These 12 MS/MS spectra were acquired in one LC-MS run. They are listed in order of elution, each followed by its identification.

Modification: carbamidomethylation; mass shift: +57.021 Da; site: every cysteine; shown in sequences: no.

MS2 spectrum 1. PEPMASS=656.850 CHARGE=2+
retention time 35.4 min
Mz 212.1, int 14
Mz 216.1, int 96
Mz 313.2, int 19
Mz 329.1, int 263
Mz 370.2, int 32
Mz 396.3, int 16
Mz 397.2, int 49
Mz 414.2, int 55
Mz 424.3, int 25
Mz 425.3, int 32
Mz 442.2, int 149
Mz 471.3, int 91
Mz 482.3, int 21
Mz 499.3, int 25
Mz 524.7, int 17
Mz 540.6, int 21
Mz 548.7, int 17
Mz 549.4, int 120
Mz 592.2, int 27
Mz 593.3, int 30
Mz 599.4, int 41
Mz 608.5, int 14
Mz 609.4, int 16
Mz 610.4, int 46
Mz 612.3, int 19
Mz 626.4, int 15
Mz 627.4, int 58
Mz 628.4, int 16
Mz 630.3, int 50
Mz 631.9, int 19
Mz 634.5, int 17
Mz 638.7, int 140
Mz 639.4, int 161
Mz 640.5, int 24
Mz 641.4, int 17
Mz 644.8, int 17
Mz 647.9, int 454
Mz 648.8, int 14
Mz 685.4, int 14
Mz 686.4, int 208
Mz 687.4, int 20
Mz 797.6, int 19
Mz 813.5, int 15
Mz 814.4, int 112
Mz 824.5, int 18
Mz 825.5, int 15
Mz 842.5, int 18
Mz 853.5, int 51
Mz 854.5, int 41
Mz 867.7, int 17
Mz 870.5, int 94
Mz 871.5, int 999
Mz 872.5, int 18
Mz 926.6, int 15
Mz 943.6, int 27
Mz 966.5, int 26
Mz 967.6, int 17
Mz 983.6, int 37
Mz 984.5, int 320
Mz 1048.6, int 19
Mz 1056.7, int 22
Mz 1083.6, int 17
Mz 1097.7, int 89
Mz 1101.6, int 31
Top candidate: TNLIGQSQTGTGK(+8.01)
Reliability: near certain
Close rivals: none
Source protein: DEAD-box ATP-dependent RNA helicase CshB (cshB, A0A0H3KGR0) | Protein's organism: Staphylococcus aureus | Measured neutral mass: 1311.685 Da
Annotation: 216.1 = b2 | 329.1 = b3 | 370.2 = y4 | 414.2 = a4 | 424.3 = b4-H2O | 425.3 = b4-NH3 | 442.2 = b4 | 471.3 = y5 | 482.3 = b5-NH3 | 499.3 = b5 | 549.4 = y11^2+ | 610.4 = b6-NH3 | 627.4 = b6 | 628.4 = b6 M+1 | 647.9 = parent-H2O^2+ | 686.4 = y7 | 687.4 = y7 M+1 | 814.4 = y8 | 853.5 = y9-H2O | 871.5 = y9 | 872.5 = y9 M+1 | 943.6 = b9 | 966.5 = y10-H2O | 983.6 = b10-NH3 | 984.5 = y10 | 1097.7 = y11 | 1101.6 = b11

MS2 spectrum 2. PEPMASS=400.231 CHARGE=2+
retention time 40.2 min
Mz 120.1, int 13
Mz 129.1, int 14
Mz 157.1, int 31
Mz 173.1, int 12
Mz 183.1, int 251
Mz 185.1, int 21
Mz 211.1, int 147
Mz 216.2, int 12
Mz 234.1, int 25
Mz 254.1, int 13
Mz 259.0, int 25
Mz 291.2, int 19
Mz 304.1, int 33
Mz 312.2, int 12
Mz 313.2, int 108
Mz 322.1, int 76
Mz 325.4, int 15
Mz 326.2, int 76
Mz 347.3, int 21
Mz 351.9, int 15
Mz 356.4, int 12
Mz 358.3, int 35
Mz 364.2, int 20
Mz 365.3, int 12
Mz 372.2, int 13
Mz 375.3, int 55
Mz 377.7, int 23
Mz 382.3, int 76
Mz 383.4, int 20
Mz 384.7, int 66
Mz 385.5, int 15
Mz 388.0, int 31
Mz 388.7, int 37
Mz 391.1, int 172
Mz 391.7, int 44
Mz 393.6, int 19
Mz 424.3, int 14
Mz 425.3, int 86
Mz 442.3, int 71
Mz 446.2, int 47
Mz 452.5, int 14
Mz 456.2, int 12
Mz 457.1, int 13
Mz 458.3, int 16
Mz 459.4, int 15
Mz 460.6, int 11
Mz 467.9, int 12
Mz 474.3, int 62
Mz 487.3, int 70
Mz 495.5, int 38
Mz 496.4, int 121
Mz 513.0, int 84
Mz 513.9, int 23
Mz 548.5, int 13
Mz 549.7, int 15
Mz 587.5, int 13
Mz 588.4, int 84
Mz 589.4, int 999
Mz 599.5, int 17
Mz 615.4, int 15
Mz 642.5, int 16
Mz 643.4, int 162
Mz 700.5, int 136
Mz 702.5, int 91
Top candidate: VGFAVGNK(+8.01)
Reliability: near certain
Close rivals: none
Source protein: Aminotransferase (NWMN_2460, A0A0H3KF73) | Protein's organism: Staphylococcus aureus | Measured neutral mass: 798.447 Da
Annotation: 157.1 = b2 | 304.1 = b3 | 326.2 = y3 | 347.3 = a4 | 375.3 = b4 | 391.1 = parent-H2O^2+ | 425.3 = y4 | 474.3 = b5 | 496.4 = y5 | 643.4 = y6 | 700.5 = y7

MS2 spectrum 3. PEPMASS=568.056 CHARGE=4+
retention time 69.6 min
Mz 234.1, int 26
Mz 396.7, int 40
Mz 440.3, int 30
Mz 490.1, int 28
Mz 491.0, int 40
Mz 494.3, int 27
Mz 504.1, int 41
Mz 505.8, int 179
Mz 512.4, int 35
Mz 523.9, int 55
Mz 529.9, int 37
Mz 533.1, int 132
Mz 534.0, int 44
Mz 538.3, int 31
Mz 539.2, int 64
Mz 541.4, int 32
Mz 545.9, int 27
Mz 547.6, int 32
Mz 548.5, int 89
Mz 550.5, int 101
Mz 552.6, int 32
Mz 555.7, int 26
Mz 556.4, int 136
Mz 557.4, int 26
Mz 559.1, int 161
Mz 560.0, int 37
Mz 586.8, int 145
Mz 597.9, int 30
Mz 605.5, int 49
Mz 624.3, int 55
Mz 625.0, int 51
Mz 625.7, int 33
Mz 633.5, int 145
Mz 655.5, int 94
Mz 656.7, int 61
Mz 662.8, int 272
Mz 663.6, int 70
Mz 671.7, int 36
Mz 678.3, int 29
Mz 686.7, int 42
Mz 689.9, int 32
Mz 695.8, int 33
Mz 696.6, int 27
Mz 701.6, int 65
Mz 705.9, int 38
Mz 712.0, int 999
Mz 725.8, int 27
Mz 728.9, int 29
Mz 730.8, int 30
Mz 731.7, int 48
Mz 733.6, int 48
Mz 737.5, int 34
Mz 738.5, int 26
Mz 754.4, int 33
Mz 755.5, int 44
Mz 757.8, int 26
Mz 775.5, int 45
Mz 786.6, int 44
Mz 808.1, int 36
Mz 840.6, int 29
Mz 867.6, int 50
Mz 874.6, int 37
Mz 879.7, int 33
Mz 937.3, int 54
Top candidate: K(+8.01)FIDNELK(+8.01)EASVSHVEIER(+10.01)
Reliability: near certain
Close rivals: none
Source protein: Small ribosomal subunit protein uS3 (rpsC, A6QJ86) | Protein's organism: Staphylococcus aureus | Measured neutral mass: 2268.195 Da
Annotation: 505.8 = y13^3+ | 512.4 = b4 | 533.1 = y9^2+ or b14-H2O^3+ | 556.4 = y4 | 557.4 = y4 M+1 | 586.8 = y15^3+ | 633.5 = y11^2+ | 655.5 = y5 | 662.8 = y17^3+ | 712.0 = y18^3+ | 755.5 = b6

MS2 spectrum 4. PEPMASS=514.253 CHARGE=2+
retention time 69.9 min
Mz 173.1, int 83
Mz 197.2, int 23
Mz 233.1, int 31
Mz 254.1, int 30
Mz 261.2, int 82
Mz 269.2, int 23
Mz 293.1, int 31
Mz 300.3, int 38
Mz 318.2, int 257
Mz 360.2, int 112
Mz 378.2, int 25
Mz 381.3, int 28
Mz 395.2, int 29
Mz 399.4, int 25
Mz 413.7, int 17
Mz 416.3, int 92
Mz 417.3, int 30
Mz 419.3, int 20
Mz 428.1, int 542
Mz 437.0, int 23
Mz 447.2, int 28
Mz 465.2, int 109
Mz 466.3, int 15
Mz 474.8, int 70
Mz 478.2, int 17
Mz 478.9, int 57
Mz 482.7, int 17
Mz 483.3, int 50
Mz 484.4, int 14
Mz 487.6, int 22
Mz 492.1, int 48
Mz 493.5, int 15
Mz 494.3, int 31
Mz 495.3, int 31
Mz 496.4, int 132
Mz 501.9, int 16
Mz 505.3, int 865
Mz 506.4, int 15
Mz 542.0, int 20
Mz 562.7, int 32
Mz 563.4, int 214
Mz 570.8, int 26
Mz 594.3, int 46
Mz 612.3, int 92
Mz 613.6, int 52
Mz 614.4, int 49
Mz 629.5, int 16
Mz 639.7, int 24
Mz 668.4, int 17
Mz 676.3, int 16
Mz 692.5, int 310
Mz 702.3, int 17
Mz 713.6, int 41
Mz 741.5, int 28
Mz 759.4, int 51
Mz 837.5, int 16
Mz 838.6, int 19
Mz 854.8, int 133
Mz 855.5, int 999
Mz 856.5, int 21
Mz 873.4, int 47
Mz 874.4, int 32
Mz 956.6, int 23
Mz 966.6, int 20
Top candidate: ATYEFFNK(+8.01)
Reliability: near certain
Close rivals: none
Source protein: Asparagine--tRNA ligase (asnS, A6QH05) | Protein's organism: Staphylococcus aureus | Measured neutral mass: 1026.491 Da
Annotation: 173.1 = b2 | 269.2 = y2 | 318.2 = b3-H2O | 399.4 = y3-NH3 | 416.3 = y3 | 417.3 = y3 M+1 | 428.1 = y6^2+ | 447.2 = b4-H2O | 465.2 = b4 | 466.3 = b4 M+1 | 478.9 = y7^2+ | 505.3 = parent-H2O^2+ | 563.4 = y4 | 594.3 = b5-H2O | 612.3 = b5 | 692.5 = y5 | 741.5 = b6-H2O | 759.4 = b6 | 837.5 = y6-H2O | 855.5 = y6 | 873.4 = b7 | 874.4 = b7 M+1 | 956.6 = y7

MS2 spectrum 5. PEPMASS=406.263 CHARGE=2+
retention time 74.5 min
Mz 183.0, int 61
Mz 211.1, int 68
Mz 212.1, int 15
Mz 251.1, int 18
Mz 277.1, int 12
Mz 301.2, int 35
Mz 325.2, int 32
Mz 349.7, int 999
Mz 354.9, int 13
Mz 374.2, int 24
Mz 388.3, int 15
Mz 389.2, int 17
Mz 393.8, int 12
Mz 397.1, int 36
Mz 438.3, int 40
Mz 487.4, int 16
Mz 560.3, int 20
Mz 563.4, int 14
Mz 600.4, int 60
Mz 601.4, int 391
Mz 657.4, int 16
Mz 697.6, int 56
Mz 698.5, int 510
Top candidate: LPYLLGK(+8.01)
Reliability: near certain
Close rivals: none
Measured neutral mass: 810.511 Da
Annotation: 183.0 = a2 | 211.1 = b2 | 301.2 = y5^2+ | 325.2 = y3 | 349.7 = y6^2+ | 374.2 = b3 | 438.3 = y4 | 600.4 = b5 | 601.4 = y5 | 657.4 = b6 | 698.5 = y6

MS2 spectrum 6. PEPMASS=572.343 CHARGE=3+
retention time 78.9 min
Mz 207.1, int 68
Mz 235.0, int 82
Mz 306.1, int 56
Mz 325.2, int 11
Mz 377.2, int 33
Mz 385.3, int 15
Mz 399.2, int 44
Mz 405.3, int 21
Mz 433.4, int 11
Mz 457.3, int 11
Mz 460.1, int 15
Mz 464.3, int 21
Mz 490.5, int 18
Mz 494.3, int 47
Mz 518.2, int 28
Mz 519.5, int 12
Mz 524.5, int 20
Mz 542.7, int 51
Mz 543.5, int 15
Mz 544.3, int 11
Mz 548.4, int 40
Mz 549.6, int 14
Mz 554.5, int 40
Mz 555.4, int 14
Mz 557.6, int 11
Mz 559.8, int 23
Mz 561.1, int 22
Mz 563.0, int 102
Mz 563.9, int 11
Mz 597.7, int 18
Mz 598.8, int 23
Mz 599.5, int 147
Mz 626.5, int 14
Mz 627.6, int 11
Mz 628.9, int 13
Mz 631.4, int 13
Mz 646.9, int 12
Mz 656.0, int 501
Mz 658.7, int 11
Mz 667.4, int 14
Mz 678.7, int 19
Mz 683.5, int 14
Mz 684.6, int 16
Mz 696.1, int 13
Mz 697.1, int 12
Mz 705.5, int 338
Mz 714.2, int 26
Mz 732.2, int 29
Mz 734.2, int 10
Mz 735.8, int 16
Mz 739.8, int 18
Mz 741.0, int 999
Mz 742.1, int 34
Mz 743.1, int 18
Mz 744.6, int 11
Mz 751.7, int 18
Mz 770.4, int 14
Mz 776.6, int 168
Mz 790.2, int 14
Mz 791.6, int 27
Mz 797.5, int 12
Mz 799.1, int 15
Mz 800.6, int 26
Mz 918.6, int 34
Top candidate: YAAVLLR(+10.01)PFLTHAPK(+8.01)
Reliability: near certain
Close rivals: none
Source protein: Methionine--tRNA ligase (metG, P67578) | Protein's organism: Staphylococcus aureus | Measured neutral mass: 1714.007 Da
Annotation: 207.1 = a2 | 235.0 = b2 | 399.2 = b7^2+ | 405.3 = b4 | 518.2 = b5 | 542.7 = y9^2+ | 599.5 = y10^2+ | 656.0 = y11^2+ | 705.5 = y12^2+ | 741.0 = y13^2+ | 776.6 = y14^2+ | 918.6 = y8

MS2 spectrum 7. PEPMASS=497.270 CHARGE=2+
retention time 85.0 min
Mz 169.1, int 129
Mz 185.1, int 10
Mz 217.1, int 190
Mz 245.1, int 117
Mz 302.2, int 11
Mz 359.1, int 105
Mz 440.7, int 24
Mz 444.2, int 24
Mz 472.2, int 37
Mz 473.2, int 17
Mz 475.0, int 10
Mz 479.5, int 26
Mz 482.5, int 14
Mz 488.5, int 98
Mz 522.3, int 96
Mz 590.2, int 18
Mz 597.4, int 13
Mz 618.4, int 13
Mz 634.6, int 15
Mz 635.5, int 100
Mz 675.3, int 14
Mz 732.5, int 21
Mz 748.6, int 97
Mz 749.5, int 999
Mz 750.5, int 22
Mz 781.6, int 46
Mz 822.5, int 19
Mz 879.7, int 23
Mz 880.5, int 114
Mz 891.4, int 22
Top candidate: LMNLYGFK(+8.01)
Reliability: near certain
Close rivals: none
Source protein: Pyridoxal 5'-phosphate synthase subunit PdxT (pdxT, A6QEH2) | Protein's organism: Staphylococcus aureus | Measured neutral mass: 992.525 Da
Annotation: 217.1 = a2 | 245.1 = b2 | 302.2 = y2 | 359.1 = b3 or y3 | 440.7 = y7^2+ | 444.2 = a4 | 472.2 = b4 | 488.5 = parent-H2O^2+ | 522.3 = y4 | 635.5 = y5 or b5 | 732.5 = y6-NH3 | 749.5 = y6 | 750.5 = y6 M+1 | 880.5 = y7

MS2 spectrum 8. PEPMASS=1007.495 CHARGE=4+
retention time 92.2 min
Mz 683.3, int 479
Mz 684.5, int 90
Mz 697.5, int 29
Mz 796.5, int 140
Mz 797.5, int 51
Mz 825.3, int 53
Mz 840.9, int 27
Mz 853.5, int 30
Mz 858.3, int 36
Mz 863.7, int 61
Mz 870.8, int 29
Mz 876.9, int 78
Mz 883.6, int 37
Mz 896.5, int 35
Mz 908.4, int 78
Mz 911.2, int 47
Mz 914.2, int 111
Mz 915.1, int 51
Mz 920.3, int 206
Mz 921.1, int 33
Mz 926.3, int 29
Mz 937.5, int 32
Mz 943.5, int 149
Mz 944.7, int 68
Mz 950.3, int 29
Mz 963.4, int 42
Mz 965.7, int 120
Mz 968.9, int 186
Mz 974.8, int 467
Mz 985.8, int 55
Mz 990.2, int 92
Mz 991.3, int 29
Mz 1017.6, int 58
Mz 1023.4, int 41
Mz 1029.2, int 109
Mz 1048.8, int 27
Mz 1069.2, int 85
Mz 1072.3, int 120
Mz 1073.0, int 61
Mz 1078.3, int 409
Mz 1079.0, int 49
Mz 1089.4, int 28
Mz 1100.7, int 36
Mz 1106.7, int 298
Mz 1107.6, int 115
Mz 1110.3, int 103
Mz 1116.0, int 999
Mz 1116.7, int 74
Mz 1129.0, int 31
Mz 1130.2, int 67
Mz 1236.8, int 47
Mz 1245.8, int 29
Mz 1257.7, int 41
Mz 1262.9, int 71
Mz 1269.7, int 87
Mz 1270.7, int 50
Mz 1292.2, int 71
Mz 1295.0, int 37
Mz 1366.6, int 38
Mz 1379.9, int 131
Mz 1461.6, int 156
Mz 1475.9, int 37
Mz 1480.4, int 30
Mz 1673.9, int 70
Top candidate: SNYK(+8.01)DANDTINK(+8.01)HQLSGQGGIQSDGLYYFIPSEQSK(+8.01)
Reliability: very likely
Close rivals: none
Source protein: Cell envelope-related transcriptional attenuator (NWMN_2211, A0A0H3KIE3) | Protein's organism: Staphylococcus aureus | Measured neutral mass: 4025.951 Da
Annotation: 683.3 = y6 | 684.5 = y6 M+1 | 796.5 = y7 | 797.5 = y7 M+1 | 920.3 = b26^3+ | 943.5 = y8 | 944.7 = y8 M+1 | 974.8 = b27^3+ | 990.2 = y18-H2O^2+ | 1017.6 = b9 | 1029.2 = b28^3+ | 1073.0 = b20^2+ | 1078.3 = b29^3+ | 1106.7 = y9 | 1107.6 = y9 M+1 | 1116.0 = b30^3+ | 1269.7 = y10 | 1270.7 = y10 M+1 | 1379.9 = b26^2+ | 1461.6 = b27^2+

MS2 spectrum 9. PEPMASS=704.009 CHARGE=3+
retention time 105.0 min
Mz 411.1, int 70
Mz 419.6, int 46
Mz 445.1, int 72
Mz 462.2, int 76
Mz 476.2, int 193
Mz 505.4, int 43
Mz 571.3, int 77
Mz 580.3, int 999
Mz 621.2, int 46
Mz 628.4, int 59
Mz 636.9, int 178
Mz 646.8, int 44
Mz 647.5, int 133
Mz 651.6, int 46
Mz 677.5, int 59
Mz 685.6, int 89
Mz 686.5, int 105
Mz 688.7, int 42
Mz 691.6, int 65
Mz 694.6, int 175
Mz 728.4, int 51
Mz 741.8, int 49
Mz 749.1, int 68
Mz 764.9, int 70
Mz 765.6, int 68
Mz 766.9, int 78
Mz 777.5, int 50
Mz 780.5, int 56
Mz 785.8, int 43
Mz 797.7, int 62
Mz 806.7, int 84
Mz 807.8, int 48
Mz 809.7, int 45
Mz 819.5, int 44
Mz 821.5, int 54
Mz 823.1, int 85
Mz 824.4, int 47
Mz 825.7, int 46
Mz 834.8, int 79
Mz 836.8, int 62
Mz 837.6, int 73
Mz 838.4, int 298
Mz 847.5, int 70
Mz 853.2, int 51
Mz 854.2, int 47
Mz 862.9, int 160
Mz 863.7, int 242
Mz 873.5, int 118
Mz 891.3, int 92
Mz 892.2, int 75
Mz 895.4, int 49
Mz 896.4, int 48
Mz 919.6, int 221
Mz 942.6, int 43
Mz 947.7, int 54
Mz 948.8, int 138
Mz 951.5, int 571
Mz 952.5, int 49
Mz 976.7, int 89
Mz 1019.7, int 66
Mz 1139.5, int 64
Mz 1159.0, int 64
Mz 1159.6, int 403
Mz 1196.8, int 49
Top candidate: GFDHNPGIIPDYEINSWK(+8.01)
Reliability: very likely
Close rivals: none
Source protein: Uncharacterized protein (NWMN_1085, A0A0H3K863) | Protein's organism: Staphylococcus aureus | Measured neutral mass: 2109.005 Da
Annotation: 476.2 = b9^2+ | 571.3 = b5 | 580.3 = y9^2+ | 636.9 = y10^2+ | 728.4 = b13^2+ | 838.4 = b8 | 951.5 = b9 | 952.5 = b9 M+1 | 1159.6 = y9

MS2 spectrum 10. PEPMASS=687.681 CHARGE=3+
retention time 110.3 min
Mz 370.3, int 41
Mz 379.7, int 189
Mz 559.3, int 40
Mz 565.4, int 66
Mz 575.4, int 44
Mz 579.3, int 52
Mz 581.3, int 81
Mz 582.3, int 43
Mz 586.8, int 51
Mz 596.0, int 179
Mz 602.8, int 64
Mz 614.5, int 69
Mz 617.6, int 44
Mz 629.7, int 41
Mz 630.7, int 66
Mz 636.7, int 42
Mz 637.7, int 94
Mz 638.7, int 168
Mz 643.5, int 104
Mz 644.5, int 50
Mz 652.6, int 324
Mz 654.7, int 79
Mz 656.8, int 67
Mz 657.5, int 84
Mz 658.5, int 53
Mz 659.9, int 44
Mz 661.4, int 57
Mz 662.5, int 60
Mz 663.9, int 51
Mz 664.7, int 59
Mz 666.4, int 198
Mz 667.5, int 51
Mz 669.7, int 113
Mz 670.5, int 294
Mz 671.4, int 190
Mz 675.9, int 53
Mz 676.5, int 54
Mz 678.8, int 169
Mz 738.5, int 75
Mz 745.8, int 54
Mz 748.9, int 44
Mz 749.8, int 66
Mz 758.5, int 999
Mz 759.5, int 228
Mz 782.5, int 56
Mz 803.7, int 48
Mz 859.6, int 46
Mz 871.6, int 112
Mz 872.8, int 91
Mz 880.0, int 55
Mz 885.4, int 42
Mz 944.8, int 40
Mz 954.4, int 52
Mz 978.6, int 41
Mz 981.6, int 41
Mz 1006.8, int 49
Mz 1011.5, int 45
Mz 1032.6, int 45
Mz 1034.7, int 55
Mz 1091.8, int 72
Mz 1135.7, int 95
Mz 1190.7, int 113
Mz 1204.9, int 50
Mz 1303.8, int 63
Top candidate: SK(+8.01)EIVALYDYLPSEMER(+10.01)
Reliability: near certain
Close rivals: none
Source protein: Transcriptional regulator LysR family protein (NWMN_2441, A0A0H3KAH7) | Protein's organism: Staphylococcus aureus | Measured neutral mass: 2060.021 Da
Annotation: 379.7 = y6^2+ | 565.4 = b5 | 575.4 = y9^2+ | 596.0 = b10^2+ | 643.5 = b11-H2O^2+ or y5-H2O | 652.6 = b11^2+ | 656.8 = y10^2+ | 661.4 = y5 | 748.9 = y12^2+ | 758.5 = y6 | 759.5 = y6 M+1 | 871.6 = y7 | 1034.7 = y8 | 1190.7 = b10 | 1303.8 = b11

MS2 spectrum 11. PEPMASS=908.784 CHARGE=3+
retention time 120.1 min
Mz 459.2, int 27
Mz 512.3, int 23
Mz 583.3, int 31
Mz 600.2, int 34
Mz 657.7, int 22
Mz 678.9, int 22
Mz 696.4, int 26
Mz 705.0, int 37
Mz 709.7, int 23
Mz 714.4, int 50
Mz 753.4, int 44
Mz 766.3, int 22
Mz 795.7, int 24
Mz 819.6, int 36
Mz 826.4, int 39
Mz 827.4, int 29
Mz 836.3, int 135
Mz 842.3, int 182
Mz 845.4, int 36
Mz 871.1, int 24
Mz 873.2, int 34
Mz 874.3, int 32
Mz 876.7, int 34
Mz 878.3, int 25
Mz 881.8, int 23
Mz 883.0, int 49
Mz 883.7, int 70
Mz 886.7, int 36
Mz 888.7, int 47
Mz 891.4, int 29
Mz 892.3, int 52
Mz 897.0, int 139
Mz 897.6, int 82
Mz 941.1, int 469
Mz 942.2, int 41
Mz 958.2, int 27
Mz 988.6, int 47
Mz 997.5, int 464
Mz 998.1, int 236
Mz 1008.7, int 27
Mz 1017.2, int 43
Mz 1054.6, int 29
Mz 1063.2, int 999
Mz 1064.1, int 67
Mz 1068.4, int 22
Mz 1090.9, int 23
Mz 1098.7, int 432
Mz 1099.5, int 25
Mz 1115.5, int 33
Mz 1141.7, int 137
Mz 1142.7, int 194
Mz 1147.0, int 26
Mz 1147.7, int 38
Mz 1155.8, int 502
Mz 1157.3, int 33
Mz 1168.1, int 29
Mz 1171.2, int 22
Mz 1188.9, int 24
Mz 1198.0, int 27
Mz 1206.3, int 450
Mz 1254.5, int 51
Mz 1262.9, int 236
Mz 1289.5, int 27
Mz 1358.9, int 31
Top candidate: AELTNAMIDEDLNVLQEYK(+8.01)DQQK(+8.01)
Reliability: very likely
Close rivals: none
Source protein: Primosomal protein DnaI (dnaI, A0A0H3K8Y4) | Protein's organism: Staphylococcus aureus | Measured neutral mass: 2723.330 Da
Annotation: 512.3 = b5-NH3 | 600.2 = b6 | 705.0 = y11^2+ | 714.4 = b7-NH3 | 826.4 = b8-H2O | 836.3 = y21-H2O^3+ | 842.3 = y21^3+ | 883.7 = y14^2+ | 941.1 = y15^2+ | 997.5 = y16^2+ | 1063.2 = y17^2+ | 1098.7 = y18^2+ | 1155.8 = y19^2+ | 1206.3 = y20^2+ | 1262.9 = y21^2+

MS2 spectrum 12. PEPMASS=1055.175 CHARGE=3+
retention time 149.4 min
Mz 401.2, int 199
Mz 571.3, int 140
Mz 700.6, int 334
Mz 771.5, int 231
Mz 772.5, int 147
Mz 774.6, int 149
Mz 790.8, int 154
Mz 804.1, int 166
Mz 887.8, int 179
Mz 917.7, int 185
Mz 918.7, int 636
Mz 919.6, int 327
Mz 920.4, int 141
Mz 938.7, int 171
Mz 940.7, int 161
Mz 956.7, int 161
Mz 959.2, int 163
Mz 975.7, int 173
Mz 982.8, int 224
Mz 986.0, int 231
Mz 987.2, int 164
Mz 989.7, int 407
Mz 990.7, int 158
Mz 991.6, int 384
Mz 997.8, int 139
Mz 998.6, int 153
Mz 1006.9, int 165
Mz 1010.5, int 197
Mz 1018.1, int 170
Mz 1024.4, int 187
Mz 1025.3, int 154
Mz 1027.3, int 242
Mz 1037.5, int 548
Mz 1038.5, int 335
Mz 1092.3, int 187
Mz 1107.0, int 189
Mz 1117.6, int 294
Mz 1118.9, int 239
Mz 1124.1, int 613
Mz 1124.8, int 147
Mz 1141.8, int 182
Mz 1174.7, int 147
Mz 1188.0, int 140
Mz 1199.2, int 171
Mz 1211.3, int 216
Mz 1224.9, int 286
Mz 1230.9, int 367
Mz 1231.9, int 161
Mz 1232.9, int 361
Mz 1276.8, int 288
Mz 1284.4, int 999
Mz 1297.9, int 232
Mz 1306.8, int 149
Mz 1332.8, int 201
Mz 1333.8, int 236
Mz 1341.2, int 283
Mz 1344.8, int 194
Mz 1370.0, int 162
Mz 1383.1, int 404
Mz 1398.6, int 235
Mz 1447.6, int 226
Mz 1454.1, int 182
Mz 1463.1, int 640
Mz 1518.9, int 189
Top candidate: MSAVTK(+8.01)DDMDNQDFITLIQAFAEAVESR(+10.01)
Reliability: very likely
Close rivals: none
Source protein: phosphoenolpyruvate--glycerone phosphotransferase (NWMN_0620, A0A0H3K7C9) | Protein's organism: Staphylococcus aureus | Measured neutral mass: 3162.503 Da
Annotation: 401.2 = y3 | 700.6 = y6 | 771.5 = y7 | 772.5 = y7 M+1 | 804.1 = b14^2+ | 918.7 = y8 | 919.6 = y8 M+1 | 982.8 = y26^3+ | 989.7 = y9 | 990.7 = y9 M+1 | 1024.4 = b18^2+ | 1117.6 = y10 | 1230.9 = y11 | 1231.9 = y11 M+1 | 1232.9 = b22^2+ | 1332.8 = b24^2+ | 1344.8 = b12

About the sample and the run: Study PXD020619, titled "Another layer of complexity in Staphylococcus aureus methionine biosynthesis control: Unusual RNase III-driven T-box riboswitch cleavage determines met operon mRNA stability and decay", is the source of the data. The sample was taken from Staphylococcus aureus subsp. aureus str. Newman. Digestion protease: trypsin. Dissociation method: CID. Fragment m/z values are accurate only to about 0.5.